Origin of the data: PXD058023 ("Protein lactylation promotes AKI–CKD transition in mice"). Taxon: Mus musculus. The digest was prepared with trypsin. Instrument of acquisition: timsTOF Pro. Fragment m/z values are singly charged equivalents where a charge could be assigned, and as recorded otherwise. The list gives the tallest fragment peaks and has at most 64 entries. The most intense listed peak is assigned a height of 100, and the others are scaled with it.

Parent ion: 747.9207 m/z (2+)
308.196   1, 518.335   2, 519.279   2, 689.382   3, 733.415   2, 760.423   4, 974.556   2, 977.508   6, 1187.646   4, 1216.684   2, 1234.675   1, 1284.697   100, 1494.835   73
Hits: {"PLPPLPEYGGK(lac)VR": "weak"}
Ions assigned: 308.20 b3 | 518.34 b5 | 977.51 y8 | 1187.65 y10 | 1284.70 y11 | 1494.84 p